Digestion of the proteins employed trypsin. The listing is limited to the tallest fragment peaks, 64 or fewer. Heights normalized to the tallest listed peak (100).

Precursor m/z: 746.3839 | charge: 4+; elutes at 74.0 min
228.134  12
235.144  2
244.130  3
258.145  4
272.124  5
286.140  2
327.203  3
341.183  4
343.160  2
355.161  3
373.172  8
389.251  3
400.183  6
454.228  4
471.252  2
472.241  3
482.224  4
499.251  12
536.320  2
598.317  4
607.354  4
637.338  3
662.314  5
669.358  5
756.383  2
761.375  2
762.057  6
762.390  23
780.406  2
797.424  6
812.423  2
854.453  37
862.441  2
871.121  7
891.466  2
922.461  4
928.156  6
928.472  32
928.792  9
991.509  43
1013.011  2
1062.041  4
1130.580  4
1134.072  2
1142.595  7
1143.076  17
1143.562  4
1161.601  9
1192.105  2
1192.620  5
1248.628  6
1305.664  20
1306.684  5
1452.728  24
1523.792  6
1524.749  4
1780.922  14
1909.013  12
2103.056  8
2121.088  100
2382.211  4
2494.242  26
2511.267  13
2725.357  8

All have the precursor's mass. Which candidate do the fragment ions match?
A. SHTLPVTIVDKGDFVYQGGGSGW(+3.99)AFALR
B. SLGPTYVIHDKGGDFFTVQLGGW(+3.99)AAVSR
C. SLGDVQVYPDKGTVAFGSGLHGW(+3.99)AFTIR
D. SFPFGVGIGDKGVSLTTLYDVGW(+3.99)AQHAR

C = SLGDVQVYPDKGTVAFGSGLHGW(+3.99)AFTIR. Matched ions (b and y): 0 for A, 2 for B, 24 for C and 5 for D.

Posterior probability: 90%
Fragment annotation: 228.134 [int VQ]; 244.130 [int DK]; 258.145 [b3]; 272.124 [int GDV]; 286.140 [int LGD]; 327.203 [int VQV]; 341.183 [int PDK]; 343.160 [int DVQ]; 355.161 [b4-18]; 373.172 [b4]; 389.251 [y3]; 400.183 [int GDVQ]; 454.228 [b5-18]; 472.241 [b5]; 499.251 [int PDKGT]; 536.320 [y4]; 598.317 [int PDKGTV]; 607.354 [y5]; 762.057 [y21^3]; 762.390 [y14^2]; 780.406 [y6-17]; 797.424 [y6]; 854.453 [y7]; 862.441 [b8]; 991.509 [y8]; 1134.072 [y21-17^2]; 1142.595 [y21^2]; 1161.601 [y10]; 1192.105 [y22^2]; 1248.628 [y11]; 1305.664 [y12]; 1452.728 [y13]; 1523.792 [y14]; 1780.922 [y17]; 1909.013 [y18]; 2103.056 [y20-18]; 2121.088 [y20]; 2494.242 [y23-17]; 2511.267 [y23]; 2725.357 [y25]